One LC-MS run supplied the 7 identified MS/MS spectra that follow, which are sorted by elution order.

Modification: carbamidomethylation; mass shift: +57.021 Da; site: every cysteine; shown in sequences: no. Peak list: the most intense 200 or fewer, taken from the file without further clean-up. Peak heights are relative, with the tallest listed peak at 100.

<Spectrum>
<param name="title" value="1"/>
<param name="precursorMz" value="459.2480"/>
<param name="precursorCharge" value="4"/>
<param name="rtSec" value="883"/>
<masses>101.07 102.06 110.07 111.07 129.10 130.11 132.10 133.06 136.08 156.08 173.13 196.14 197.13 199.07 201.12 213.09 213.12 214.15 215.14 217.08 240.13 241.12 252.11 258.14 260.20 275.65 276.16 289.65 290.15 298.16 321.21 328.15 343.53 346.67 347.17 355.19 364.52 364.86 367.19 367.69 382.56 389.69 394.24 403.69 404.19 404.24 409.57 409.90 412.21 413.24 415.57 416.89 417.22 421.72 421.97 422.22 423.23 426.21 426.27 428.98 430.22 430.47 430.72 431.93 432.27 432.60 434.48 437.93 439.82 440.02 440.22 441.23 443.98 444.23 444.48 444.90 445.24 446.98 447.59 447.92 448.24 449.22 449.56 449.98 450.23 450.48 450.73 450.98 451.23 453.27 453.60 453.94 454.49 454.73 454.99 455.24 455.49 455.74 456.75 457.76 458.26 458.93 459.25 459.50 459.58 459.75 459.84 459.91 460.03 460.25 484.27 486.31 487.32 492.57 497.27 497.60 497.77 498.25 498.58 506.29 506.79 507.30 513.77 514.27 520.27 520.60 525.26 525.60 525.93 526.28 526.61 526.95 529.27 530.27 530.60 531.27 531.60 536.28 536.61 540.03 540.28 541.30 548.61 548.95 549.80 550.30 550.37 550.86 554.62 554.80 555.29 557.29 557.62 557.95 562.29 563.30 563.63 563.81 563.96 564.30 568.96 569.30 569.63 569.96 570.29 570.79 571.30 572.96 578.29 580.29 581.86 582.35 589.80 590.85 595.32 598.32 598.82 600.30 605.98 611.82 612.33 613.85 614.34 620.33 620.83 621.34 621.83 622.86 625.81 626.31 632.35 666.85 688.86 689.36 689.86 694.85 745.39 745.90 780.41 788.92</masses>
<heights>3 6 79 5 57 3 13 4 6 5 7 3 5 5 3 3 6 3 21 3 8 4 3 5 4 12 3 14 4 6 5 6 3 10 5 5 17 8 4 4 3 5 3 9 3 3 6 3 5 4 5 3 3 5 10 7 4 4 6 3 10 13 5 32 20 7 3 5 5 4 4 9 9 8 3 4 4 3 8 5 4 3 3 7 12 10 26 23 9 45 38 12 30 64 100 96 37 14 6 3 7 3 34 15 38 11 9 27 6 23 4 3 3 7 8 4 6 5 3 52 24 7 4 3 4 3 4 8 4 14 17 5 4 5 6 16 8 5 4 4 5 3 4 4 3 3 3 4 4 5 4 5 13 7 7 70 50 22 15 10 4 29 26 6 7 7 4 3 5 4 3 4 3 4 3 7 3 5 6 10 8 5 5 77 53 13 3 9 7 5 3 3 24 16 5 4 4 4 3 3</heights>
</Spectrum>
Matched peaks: 102.06: imm. E; 110.07: imm. H; 111.07: imm. H isotope; 197.13: y2-H2O; 215.14: y2; 240.13: b2-H2O; 241.12: b2-NH3; 258.14: b2; 289.65: b5-NH3 2+; 290.15: b5-NH3 2+ isotope; 298.16: b5 2+; 328.15: b3-NH3; 346.67: b6-NH3 2+; 347.17: b6-NH3 2+ isotope; 355.19: b6 2+; 403.69: b7-NH3 2+; 404.19: b7-NH3 2+ isotope; 412.21: b7 2+; 413.24: y7-H2O 2+; 441.23: b4-NH3; 454.99: prec-NH3 4+; 455.24: prec-NH3 4+ isotope; 455.49: prec-NH3 4+ 2nd isotope; 455.74: prec-NH3 4+ 3rd isotope; 497.27: y13 3+; 497.60: y13 3+ isotope; 506.29: y9 2+; 506.79: y9 2+ isotope; 507.30: y9 2+ 2nd isotope; 526.28: y14 3+; 526.61: y14 3+ isotope; 526.95: y14 3+ 2nd isotope; 554.80: y10-NH3 2+; 569.30: y15 3+; 569.63: y15 3+ isotope; 569.96: y15 3+ 2nd isotope; 570.29: y15 3+ 3rd isotope; 578.29: b5-NH3; 595.32: b5; 611.82: y11-NH3 2+; 620.33: y11 2+; 620.83: y11 2+ isotope; 621.34: y11 2+ 2nd isotope; 621.83: y11 2+ 3rd isotope; 688.86: y12 2+; 689.36: y12 2+ isotope; 689.86: y12 2+ 2nd isotope; 745.39: y13 2+; 745.90: y13 2+ isotope; 780.41: y14-NH3 2+; 788.92: y14 2+
Best match: KESLHNNPANRRTTPV
Estimated probability: 99%
Explained intensity: 40%; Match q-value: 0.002; Protein's organism: Homo sapiens; Observed mass: 1832.963 Da

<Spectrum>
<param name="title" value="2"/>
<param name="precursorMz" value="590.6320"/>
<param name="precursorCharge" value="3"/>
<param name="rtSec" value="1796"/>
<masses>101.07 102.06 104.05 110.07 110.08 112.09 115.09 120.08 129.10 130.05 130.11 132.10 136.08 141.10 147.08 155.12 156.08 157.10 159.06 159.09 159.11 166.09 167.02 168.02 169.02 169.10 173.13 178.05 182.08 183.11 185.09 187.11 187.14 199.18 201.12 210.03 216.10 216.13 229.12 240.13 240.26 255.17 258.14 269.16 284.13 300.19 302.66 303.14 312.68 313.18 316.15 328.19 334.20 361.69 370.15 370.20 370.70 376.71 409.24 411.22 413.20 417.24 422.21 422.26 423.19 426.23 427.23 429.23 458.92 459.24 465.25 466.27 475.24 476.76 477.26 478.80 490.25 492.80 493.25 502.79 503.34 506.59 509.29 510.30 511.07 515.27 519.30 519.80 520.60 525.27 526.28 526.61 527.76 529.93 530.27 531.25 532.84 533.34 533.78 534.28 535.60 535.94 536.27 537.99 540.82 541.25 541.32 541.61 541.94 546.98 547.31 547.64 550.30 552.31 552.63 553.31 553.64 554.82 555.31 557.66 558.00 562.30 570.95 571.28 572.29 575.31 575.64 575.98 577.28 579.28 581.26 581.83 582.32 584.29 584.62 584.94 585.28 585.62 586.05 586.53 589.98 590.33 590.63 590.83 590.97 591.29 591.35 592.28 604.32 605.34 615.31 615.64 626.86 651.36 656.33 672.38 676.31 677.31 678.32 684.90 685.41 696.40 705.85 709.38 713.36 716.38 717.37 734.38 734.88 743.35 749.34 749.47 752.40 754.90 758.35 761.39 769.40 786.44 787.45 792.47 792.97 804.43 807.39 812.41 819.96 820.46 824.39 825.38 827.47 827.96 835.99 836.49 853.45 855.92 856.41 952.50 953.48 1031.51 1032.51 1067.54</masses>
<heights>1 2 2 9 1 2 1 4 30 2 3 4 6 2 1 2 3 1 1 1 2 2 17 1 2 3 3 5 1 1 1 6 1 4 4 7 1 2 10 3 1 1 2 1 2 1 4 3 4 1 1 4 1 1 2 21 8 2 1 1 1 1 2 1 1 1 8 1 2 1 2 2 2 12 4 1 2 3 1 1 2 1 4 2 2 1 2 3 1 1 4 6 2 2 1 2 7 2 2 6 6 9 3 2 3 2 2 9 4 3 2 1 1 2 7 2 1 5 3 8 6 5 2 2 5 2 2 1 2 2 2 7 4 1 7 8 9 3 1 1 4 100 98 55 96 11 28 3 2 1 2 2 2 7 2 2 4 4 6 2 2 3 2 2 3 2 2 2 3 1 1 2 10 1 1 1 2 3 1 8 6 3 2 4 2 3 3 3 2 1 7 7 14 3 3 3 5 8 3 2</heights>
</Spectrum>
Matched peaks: 102.06: imm. E; 110.07: imm. H; 112.09: imm. R-NH3; 120.08: b2-NH3 2+; 159.09: imm. W; 166.09: y1; 255.17: b4 2+; 303.14: y2; 312.68: b5 2+; 313.18: b5 2+ isotope; 361.69: b6-NH3 2+; 370.20: b6 2+; 370.70: b6 2+ isotope; 527.76: b8 2+; 584.62: prec-H2O 3+; 590.63: prec 3+; 592.28: b9 2+; 656.33: b10 2+; 716.38: y5; 734.38: b11 2+; 734.88: b11 2+ isotope; 749.34: y11-NH3 2+; 807.39: y12 2+; 1031.51: y7; 1032.51: y7 isotope
Best match: RVPRDDWEEKRHF
Estimated probability: 90%
Explained intensity: 19%; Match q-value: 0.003; Protein's organism: Homo sapiens; Observed mass: 1768.874 Da

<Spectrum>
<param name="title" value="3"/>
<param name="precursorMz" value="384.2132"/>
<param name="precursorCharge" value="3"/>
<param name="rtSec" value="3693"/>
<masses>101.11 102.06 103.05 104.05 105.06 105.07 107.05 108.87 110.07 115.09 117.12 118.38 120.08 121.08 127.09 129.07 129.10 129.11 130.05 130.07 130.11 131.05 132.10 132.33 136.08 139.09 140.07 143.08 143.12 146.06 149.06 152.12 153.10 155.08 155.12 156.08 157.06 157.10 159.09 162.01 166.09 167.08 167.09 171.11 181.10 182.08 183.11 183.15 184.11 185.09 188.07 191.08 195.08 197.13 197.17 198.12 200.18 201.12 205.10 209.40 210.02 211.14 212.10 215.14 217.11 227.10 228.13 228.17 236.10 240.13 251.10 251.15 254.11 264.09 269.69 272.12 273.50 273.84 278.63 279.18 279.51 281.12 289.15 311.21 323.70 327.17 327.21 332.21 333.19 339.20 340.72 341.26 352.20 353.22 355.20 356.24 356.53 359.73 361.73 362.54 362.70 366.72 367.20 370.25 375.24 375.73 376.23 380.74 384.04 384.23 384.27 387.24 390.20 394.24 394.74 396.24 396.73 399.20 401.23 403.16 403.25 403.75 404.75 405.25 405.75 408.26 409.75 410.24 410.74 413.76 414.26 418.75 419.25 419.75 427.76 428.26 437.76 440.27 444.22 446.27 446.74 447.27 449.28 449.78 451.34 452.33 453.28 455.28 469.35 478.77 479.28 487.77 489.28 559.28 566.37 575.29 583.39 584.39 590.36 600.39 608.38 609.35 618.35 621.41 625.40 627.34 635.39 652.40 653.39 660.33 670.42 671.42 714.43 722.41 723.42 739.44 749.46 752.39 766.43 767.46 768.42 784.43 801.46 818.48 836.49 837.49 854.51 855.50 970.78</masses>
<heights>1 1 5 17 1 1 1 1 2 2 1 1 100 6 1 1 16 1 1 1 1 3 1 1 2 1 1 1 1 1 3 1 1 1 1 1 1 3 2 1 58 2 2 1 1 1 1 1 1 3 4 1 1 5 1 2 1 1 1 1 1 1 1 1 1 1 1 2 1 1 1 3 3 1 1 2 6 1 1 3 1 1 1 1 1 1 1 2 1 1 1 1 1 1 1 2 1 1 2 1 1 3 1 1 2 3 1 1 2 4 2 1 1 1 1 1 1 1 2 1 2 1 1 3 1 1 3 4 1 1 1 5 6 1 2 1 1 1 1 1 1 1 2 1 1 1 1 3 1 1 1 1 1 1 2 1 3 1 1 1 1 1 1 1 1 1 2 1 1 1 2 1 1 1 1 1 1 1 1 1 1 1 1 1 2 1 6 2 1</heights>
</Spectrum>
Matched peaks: 101.11: a1; 104.05: imm. M; 105.06: imm. M isotope; 120.08: imm. F; 121.08: imm. F isotope; 157.10: int. PS-CO; 166.09: y1; 167.08: int. PS-H2O; 167.09: y1 isotope; 184.11: int. NP-CO; 185.09: int. PS; 200.18: a2; 211.14: b2-NH3; 212.10: int. NP; 228.13: int. IN; 228.17: b2; 254.11: int. PSS-H2O; 272.12: int. PSS; 332.21: b6-NH3 2+; 340.72: b6 2+; 341.26: int. VKI; 375.24: b7-H2O 2+; 375.73: b7-NH3 2+; 376.23: b7-NH3 2+ isotope; 403.16: int. PSSM; 418.75: b8-H2O 2+; 419.25: b8-NH3 2+; 419.75: b8-NH3 2+ isotope; 427.76: b8 2+; 428.26: b8 2+ isotope; 451.34: b4-H2O; 452.33: b4-NH3; 453.28: int. KINP; 469.35: b4; 566.37: b5-NH3; 583.39: b5; 584.39: b5 isotope; 749.46: b7-H2O; 836.49: b8-H2O; 837.49: b8-H2O isotope; 854.51: b8
Best match: KVKINPSSMF
Estimated probability: 90%
Explained intensity: 57%; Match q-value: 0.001; Observed mass: 1149.618 Da

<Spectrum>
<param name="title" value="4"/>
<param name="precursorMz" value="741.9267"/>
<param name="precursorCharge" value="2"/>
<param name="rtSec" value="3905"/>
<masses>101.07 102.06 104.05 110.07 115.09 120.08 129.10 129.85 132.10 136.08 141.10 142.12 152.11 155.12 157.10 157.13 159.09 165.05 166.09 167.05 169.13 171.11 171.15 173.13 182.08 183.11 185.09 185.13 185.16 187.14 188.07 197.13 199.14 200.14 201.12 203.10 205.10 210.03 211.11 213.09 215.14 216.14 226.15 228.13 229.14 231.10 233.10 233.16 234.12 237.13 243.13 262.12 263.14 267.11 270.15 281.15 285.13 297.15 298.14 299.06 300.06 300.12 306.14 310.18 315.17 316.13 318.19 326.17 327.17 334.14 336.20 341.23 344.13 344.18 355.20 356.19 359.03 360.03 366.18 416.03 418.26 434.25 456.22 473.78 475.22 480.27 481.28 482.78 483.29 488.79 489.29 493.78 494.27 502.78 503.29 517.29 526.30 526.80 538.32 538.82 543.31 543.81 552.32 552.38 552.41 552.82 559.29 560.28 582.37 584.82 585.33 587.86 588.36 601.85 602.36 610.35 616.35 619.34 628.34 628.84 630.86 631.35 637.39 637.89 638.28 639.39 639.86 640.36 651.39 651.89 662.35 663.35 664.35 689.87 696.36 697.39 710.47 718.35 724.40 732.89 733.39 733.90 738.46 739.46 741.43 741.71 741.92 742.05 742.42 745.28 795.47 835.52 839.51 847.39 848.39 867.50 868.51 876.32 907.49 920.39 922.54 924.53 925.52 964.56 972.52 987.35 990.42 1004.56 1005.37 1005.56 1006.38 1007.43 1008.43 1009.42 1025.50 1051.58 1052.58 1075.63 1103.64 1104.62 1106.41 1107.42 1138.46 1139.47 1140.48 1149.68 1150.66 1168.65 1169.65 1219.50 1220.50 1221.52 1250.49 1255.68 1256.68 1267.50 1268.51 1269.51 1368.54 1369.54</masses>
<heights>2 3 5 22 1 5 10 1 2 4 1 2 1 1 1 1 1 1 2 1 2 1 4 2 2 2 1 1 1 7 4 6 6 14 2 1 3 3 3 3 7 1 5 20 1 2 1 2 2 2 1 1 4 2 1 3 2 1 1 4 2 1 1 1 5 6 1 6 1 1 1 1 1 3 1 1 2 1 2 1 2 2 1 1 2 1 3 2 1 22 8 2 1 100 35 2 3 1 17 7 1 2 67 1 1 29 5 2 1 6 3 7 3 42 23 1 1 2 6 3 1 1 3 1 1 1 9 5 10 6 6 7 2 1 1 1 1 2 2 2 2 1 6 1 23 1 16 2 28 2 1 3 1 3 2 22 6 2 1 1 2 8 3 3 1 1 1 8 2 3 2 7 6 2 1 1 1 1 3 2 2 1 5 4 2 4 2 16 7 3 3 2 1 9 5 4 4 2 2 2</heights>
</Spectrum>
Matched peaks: 101.07: imm. Q; 102.06: imm. E; 110.07: imm. H; 129.10: int. GV-CO; 136.08: imm. Y; 157.10: int. GV; 157.13: a2; 171.11: int. IG; 171.15: int. VV-CO; 182.08: y1; 185.13: b2; 199.14: int. VV; 237.13: int. HV; 263.14: y2-H2O; 267.11: int. EH; 281.15: y2; 336.20: int. HVV; 341.23: b3; 366.18: int. VEH; 434.25: b8 2+; 493.78: b9-H2O 2+; 494.27: b9-NH3 2+; 502.78: b9 2+; 503.29: b9 2+ isotope; 543.31: b10-H2O 2+; 543.81: b10-NH3 2+; 552.32: b10 2+; 552.82: b10 2+ isotope; 582.37: b5; 601.85: b11 2+; 602.36: b11 2+ isotope; 616.35: y5; 639.39: b6; 651.39: b12 2+; 651.89: b12 2+ isotope; 710.47: a7; 738.46: b7; 739.46: b7 isotope; 839.51: a8; 867.50: b8; 868.51: b8 isotope; 1004.56: b9; 1103.64: b10
Best match: LARQIGVEHVVVY
Estimated probability: 99%
Explained intensity: 45%; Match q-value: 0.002; Protein's organism: Homo sapiens; Observed mass: 1481.839 Da

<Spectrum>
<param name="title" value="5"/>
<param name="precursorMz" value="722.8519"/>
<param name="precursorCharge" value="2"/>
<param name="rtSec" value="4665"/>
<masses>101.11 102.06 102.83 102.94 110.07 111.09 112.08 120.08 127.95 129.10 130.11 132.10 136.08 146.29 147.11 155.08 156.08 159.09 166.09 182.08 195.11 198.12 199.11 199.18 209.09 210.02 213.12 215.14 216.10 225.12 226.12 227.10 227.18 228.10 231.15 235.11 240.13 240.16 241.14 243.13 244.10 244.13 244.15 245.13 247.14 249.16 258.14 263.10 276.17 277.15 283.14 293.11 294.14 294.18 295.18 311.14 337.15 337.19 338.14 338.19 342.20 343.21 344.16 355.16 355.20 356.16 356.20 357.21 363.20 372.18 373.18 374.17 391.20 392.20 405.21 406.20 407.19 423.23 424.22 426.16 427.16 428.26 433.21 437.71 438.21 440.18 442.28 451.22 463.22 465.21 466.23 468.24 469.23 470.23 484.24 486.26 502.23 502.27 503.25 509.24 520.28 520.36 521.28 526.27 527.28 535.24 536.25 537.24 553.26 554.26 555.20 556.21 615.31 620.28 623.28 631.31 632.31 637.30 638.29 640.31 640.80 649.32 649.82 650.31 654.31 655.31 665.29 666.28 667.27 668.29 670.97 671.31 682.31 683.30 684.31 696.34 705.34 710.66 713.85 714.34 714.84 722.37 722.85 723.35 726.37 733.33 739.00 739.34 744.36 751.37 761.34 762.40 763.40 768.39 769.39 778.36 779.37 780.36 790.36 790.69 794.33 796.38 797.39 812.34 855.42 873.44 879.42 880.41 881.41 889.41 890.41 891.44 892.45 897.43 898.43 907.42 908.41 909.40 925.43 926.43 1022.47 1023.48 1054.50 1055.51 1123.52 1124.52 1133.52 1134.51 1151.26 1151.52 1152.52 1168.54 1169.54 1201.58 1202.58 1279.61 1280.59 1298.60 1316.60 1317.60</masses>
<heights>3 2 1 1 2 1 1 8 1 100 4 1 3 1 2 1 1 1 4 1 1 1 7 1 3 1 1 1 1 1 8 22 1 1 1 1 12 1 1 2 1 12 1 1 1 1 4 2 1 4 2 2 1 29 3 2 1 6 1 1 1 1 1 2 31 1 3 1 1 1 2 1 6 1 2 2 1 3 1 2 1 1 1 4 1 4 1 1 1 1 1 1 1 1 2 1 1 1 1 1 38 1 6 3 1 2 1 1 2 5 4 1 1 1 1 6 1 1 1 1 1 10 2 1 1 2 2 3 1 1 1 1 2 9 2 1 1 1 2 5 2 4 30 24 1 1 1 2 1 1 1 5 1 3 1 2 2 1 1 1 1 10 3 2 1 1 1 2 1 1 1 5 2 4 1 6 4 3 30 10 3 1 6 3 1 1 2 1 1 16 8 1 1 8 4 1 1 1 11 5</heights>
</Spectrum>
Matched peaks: 101.11: a1; 102.06: imm. E; 120.08: imm. F; 136.08: imm. Y; 166.09: y1; 215.14: int. EL-CO; 225.12: int. EL-H2O; 226.12: b2-H2O; 227.10: b2-NH3; 228.10: b2-NH3 isotope; 235.11: int. DF-CO; 240.13: int. EK-H2O; 241.14: int. EK-H2O isotope; 243.13: int. EL; 244.13: b2; 245.13: b2 isotope; 258.14: int. EK; 263.10: int. DF; 276.17: y2-H2O; 277.15: y2-NH3; 283.14: int. FY-CO; 293.11: int. YE; 294.18: y2; 295.18: y2 isotope; 311.14: int. FY; 337.19: int. PEK-H2O; 338.19: int. PEK-H2O isotope; 355.20: int. PEK; 356.20: int. PEK isotope; 363.20: a3; 372.18: int. ELE; 374.17: b3-NH3; 391.20: b3; 392.20: b3 isotope; 405.21: y3-H2O; 406.20: y3-NH3; 423.23: y3; 426.16: int. DFY; 427.16: int. DFY isotope; 437.71: y7-NH3 2+; 438.21: y7-NH3 2+ isotope; 440.18: int. FYE; 463.22: b7 2+; 469.23: int. ELEP; 502.27: y4-H2O; 503.25: y4-NH3; 520.28: y4; 521.28: y4 isotope; 526.27: a4; 535.24: int. YELE; 536.25: b4-H2O; 553.26: int. FYEL; 554.26: b4; 555.20: int. DFYE; 556.21: int. DFYE isotope; 631.31: y5-H2O; 632.31: y5-H2O isotope; 640.31: b10 2+; 649.32: y5; 655.31: a5; 665.29: b5-H2O; 666.28: b5-NH3; 683.30: b5; 684.31: b5 isotope; 713.85: prec-H2O 2+; 714.34: prec-NH3 2+; 714.84: prec-NH3 2+ isotope; 722.85: prec 2+; 723.35: prec 2+ isotope; 762.40: y6; 763.40: y6 isotope; 768.39: a6; 769.39: a6 isotope; 796.38: b6; 797.39: b6 isotope; 873.44: y7-H2O; 891.44: y7; 892.45: y7 isotope; 897.43: a7; 898.43: a7 isotope; 907.42: b7-H2O; 908.41: b7-NH3; 925.43: b7; 926.43: b7 isotope; 1022.47: b8; 1023.48: b8 isotope; 1054.50: y8; 1055.51: y8 isotope; 1123.52: a9; 1124.52: a9 isotope; 1133.52: b9-H2O; 1151.52: b9; 1152.52: b9 isotope; 1201.58: y9; 1202.58: y9 isotope; 1279.61: b10; 1298.60: y10-H2O; 1316.60: y10; 1317.60: y10 isotope
Best match: KDFYELEPEKF
Estimated probability: 99%
Explained intensity: 71%; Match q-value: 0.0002; Protein's organism: Homo sapiens; Observed mass: 1443.689 Da

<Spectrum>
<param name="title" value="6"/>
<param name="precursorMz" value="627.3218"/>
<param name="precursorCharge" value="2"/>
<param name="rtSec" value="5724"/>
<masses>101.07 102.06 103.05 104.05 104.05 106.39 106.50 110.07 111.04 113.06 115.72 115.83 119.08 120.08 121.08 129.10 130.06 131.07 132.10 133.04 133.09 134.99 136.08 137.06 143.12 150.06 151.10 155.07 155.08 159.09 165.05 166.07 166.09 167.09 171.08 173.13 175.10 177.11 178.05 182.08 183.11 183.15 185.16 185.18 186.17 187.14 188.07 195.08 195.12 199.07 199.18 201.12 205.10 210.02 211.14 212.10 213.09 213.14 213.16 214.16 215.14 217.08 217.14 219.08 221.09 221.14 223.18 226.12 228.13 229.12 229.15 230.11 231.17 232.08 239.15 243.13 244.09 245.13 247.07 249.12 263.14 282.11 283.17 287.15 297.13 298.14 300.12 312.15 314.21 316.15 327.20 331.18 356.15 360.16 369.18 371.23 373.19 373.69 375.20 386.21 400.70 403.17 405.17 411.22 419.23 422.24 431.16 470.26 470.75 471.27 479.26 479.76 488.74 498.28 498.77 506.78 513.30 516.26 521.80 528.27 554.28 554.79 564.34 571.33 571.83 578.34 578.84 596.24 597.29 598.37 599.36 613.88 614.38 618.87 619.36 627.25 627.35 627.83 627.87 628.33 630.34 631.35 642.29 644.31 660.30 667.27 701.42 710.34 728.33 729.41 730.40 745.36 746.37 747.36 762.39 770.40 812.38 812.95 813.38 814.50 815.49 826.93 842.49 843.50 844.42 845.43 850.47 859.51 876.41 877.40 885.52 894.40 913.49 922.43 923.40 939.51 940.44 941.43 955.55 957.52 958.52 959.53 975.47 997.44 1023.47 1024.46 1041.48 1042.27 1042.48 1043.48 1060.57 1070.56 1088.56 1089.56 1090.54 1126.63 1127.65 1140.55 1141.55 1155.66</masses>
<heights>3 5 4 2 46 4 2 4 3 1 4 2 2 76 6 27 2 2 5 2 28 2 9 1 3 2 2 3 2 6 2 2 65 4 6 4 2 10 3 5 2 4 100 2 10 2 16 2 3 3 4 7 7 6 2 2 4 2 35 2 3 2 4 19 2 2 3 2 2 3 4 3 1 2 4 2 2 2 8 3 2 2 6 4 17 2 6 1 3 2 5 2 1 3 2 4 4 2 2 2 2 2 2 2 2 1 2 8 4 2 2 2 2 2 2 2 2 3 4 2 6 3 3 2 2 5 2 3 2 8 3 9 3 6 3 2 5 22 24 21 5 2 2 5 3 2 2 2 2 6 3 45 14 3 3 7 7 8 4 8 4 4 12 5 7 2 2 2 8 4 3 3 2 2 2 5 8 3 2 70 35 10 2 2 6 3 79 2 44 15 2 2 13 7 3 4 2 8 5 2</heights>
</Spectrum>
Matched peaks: 101.07: imm. Q; 104.05: imm. M; 120.08: imm. F; 121.08: imm. F isotope; 166.09: y1; 167.09: y1 isotope; 173.13: int. VT-CO; 183.11: int. VT-H2O; 185.16: a2; 186.17: a2 isotope; 201.12: int. VT; 212.10: int. TQ-H2O; 213.16: b2; 214.16: b2 isotope; 217.14: int. ML-CO; 219.08: int. DM-CO; 229.12: int. LD; 230.11: int. TQ; 245.13: int. ML; 247.07: int. DM; 297.13: y2; 314.21: b3; 360.16: int. MLD; 386.21: int. TQR; 470.26: b8-H2O 2+; 470.75: b8-NH3 2+; 479.26: b8 2+; 479.76: b8 2+ isotope; 516.26: int. RMLD; 598.37: b5; 701.42: a6; 729.41: b6; 812.38: y6; 813.38: y6 isotope; 814.50: a7; 842.49: b7; 843.50: b7 isotope; 922.43: y7-H2O; 923.40: y7-NH3; 939.51: b8-H2O; 940.44: y7; 957.52: b8; 958.52: b8 isotope; 959.53: b8 2nd isotope; 1023.47: y8-H2O; 1024.46: y8-H2O isotope; 1041.48: y8; 1042.48: y8 isotope; 1043.48: y8 2nd isotope; 1060.57: a9; 1070.56: b9-H2O; 1088.56: b9; 1089.56: b9 isotope; 1140.55: y9
Best match: LVTQRMLDMF
Estimated probability: 99%
Explained intensity: 56%; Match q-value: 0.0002; Protein's organism: Homo sapiens; Observed mass: 1252.629 Da

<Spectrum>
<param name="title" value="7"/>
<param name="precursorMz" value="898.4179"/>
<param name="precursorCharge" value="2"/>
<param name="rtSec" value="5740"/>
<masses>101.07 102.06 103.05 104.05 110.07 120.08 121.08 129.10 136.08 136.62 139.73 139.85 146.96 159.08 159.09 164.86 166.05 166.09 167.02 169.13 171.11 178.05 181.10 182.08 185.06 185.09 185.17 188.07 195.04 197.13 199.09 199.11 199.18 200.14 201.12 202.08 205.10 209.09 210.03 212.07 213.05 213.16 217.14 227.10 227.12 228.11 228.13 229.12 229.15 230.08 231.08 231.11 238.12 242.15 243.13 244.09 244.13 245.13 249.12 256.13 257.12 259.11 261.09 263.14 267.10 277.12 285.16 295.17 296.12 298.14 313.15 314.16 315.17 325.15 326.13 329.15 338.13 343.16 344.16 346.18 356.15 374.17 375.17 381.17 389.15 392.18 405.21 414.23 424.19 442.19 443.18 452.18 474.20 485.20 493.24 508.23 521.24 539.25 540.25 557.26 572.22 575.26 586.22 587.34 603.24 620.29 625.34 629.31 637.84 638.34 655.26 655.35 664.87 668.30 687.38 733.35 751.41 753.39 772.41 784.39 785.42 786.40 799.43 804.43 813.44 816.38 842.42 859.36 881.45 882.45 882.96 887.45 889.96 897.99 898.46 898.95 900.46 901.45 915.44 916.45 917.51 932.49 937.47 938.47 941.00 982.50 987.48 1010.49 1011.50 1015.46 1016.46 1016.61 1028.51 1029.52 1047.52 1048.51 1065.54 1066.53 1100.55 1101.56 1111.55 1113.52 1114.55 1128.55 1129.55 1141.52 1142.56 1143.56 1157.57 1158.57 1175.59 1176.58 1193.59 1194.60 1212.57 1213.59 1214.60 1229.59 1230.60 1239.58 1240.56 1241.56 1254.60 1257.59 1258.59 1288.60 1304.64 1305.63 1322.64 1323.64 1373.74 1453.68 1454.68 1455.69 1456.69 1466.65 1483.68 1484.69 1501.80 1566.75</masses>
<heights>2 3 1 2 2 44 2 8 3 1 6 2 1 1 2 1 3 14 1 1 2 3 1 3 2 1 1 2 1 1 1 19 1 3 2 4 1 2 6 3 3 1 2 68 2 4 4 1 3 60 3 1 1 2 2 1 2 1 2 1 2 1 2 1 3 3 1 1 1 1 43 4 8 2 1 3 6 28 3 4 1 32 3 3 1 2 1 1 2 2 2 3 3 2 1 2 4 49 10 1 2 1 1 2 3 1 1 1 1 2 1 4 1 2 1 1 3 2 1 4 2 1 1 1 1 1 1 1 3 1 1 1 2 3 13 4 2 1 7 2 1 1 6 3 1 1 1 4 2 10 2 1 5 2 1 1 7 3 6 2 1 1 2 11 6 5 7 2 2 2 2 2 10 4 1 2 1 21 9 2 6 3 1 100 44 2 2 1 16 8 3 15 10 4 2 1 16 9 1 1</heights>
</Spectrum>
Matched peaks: 101.07: imm. Q; 102.06: imm. E; 104.05: imm. M; 120.08: imm. F; 121.08: imm. F isotope; 166.09: y1; 199.11: int. EP-CO; 200.14: int. NI-CO; 202.08: a2; 209.09: int. EP-H2O; 212.07: b2-H2O; 213.05: b2-NH3; 217.14: int. IM-CO; 227.10: int. EP; 228.11: int. EP isotope; 228.13: int. NI; 230.08: b2; 231.08: b2 isotope; 243.13: int. LE; 245.13: int. IM; 249.12: int. EF-CO; 257.12: int. QQ; 259.11: int. EF-H2O; 261.09: int. ME; 277.12: int. EF; 313.15: y2; 315.17: a3; 325.15: b3-H2O; 326.13: b3-NH3; 343.16: b3; 344.16: b3 isotope; 374.17: int. IME; 375.17: int. IME isotope; 389.15: int. MEQ; 424.19: y3-H2O; 442.19: y3; 474.20: b4; 508.23: b8 2+; 521.24: y4-H2O; 539.25: y4; 540.25: y4 isotope; 586.22: b5-NH3; 603.24: b5; 620.29: b10-H2O 2+; 668.30: y5; 859.36: b7; 937.47: y7; 938.47: y7 isotope; 1015.46: b8; 1016.46: b8 isotope; 1047.52: y8-H2O; 1048.51: y8-NH3; 1065.54: y8; 1100.55: a9; 1101.56: a9 isotope; 1128.55: b9; 1129.55: b9 isotope; 1175.59: y9-H2O; 1176.58: y9-NH3; 1193.59: y9; 1194.60: y9 isotope; 1229.59: a10; 1230.60: a10 isotope; 1239.58: b10-H2O; 1240.56: b10-NH3; 1241.56: b10-NH3 isotope; 1257.59: b10; 1258.59: b10 isotope; 1304.64: y10-H2O; 1305.63: y10-H2O isotope; 1322.64: y10; 1323.64: y10 isotope; 1453.68: y11; 1454.68: y11 isotope; 1455.69: a12; 1456.69: a12 isotope; 1466.65: b12-NH3; 1483.68: b12; 1484.69: b12 isotope; 1566.75: y12
Best match: DNIMEQQRLEPEFF
Estimated probability: 99%
Explained intensity: 76%; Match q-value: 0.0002; Protein's organism: Homo sapiens; Observed mass: 1794.821 Da

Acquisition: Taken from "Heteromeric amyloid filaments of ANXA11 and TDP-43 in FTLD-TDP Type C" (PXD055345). The sample was prepared from Homo sapiens. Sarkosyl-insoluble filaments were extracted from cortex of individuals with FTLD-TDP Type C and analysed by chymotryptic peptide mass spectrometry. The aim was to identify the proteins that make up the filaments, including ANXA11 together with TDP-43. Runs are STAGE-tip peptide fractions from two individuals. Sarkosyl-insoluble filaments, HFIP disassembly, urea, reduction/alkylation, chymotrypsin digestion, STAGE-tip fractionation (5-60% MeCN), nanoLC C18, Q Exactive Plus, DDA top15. Sample details: material: prefrontal cortex, sarkosyl-insoluble filament extract; clinical group: FTLD-TDP type C; extract: sarkosyl-insoluble, chymotrypsin digest; fraction: 2. Digestion: chymotrypsin. Instrument: Q Exactive Plus; fragmentation: HCD.